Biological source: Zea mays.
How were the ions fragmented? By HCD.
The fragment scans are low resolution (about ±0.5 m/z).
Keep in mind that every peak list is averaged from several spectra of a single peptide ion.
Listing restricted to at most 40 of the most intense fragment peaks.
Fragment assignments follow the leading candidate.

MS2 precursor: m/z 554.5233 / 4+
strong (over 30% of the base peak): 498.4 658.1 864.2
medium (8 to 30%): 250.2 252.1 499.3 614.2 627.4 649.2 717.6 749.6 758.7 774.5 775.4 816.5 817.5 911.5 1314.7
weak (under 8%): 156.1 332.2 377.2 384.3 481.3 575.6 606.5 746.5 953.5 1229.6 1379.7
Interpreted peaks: 498.4 y4, 627.4 y5 +E, 774.5 y6 +M(ox), 911.5 y7 +H, 758.7 y12++, 864.2 y14++ +PN, 614.2 y15+++ +L, 481.3 y4-NH3, 575.6 y9-H2O++, 749.6 y12-H2O++, 499.3 y4 13C, 775.4 y6 13C
Proposed peptide: LYVLPNHPNQQHM(ox)EPPER
ID confidence: 0.90
Mods: oxidation on M13
Chemical formula: C97H147N29O29S
Theoretical neutral mass: 2214.0640 Da
Intensity explained: 63%
Bonds covered: 7 of 17
Residues the ladder does not order: L1-V3, P5-N6, H7-Q11, P15-R18